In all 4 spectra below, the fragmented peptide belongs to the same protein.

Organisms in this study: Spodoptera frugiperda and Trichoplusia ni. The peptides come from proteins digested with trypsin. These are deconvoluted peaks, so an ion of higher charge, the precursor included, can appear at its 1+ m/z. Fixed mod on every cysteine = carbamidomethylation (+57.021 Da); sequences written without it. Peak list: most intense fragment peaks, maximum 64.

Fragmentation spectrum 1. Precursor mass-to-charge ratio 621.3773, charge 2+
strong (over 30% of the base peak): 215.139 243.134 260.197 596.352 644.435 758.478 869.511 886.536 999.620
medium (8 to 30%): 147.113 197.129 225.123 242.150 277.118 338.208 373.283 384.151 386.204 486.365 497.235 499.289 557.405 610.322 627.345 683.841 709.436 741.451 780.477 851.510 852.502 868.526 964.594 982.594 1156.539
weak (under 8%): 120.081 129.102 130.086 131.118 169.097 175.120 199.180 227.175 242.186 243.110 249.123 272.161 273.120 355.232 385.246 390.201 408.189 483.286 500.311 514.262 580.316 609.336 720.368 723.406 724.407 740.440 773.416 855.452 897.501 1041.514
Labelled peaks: 758.478 [y7], 886.536 [y8], 215.139 [a2], 999.620 [y9], 869.511 [y8-NH3], 243.134 [b2], 260.197 [y2], 644.435 [y6], 868.526 [y8-H2O], 242.150 [internal-LQ], 373.283 [y3], 386.204 [internal-NSAL], 225.123 [b2-H2O], 147.113 [y1], 486.365 [y4], 338.208 [b3-H2O], 741.451 [y7-NH3], 557.405 [y5], 982.594 [y9-NH3], 273.120 [internal-NSA], 500.311 [y9 2+], 129.102 [y1-H2O], 199.180 [internal-LL-CO], 355.232 [internal-LLQ], 227.175 [internal-LL], 130.086 [y1-NH3], 385.246 [internal-SALI], 272.161 [internal-SAL], 242.186 [y2-H2O], 243.110 [internal-QN]
Putative peptide: ELLQNSALILK
Certainty: very strong

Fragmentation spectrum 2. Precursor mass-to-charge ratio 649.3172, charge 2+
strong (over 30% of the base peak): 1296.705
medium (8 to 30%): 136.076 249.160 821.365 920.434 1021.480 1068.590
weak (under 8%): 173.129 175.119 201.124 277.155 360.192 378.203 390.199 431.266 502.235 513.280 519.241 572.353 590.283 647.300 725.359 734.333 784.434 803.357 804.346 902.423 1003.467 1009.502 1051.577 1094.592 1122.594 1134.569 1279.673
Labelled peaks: 821.365 [y8], 1021.480 [y10], 249.160 [a2], 136.076 [Y immonium], 920.434 [y9], 277.155 [b2], 734.333 [y7], 360.192 [b3-H2O], 647.300 [y6], 378.203 [b3], 173.129 [internal-TV-CO], 390.199 [y3], 1134.569 [y11], 519.241 [y4], 201.124 [internal-TV], 1003.467 [y10-H2O], 803.357 [y8-H2O], 590.283 [y5], 902.423 [y9-H2O], 502.235 [y10-H2O 2+]
Putative peptide: YLTVSSGAENEK
Certainty: very strong

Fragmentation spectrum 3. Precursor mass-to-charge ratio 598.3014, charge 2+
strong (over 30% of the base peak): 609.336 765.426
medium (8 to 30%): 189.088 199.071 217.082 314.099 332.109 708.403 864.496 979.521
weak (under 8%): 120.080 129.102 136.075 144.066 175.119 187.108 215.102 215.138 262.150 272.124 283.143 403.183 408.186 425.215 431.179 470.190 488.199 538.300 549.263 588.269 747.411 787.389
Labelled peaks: 765.426 [y7], 609.336 [y5], 332.109 [b3], 314.099 [b3-H2O], 979.521 [y9], 864.496 [y8], 199.071 [b2-H2O], 708.403 [y6], 217.082 [b2], 189.088 [a2], 538.300 [y4], 425.215 [y3], 187.108 [internal-DV-CO], 175.119 [y1], 488.199 [b5], 403.183 [a4], 136.075 [Y immonium], 262.150 [y2], 215.102 [internal-DV], 272.124 [internal-DVG], 747.411 [y7-H2O], 408.186 [y3-NH3], 431.179 [b4], 470.190 [b5-H2O]
Putative peptide: DTDVGVALYSR
Certainty: very strong

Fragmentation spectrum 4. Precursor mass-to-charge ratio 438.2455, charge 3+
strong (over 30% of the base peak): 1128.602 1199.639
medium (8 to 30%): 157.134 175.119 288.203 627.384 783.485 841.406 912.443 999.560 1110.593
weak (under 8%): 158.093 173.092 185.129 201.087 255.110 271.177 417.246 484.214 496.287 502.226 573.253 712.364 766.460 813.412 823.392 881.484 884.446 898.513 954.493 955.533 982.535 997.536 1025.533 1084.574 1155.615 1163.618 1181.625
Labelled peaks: 1199.639 [y10], 1128.602 [y9], 288.203 [y2], 999.560 [y8], 783.485 [y6], 627.384 [y5], 1110.593 [y9-H2O], 157.134 [a2], 175.119 [y1], 185.129 [b2], 1181.625 [y10-H2O], 982.535 [y8-NH3], 881.484 [y7-NH3], 766.460 [y6-NH3], 898.513 [y7], 201.087 [internal-AE], 1025.533 [b9], 271.177 [y2-NH3], 173.092 [internal-AE-CO], 502.226 [internal-ETDR], 496.287 [internal-RPLE], 158.093 [y1-NH3], 417.246 [y3], 997.536 [a9]
Putative peptide: LAETDRPLEIR
Certainty: very strong

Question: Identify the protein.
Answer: Heat shock protein 75 kDa, mitochondrial (LOC113508241, A0A7E5X1F1, Trichoplusia ni).

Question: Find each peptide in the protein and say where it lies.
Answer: YLTVSSGAENEK (115-126), LAETDRPLEIR (127-137), DTDVGVALYSR (352-362), ELLQNSALILK (397-407).

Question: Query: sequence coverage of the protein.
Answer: A total of 45 of 695 residues (6%).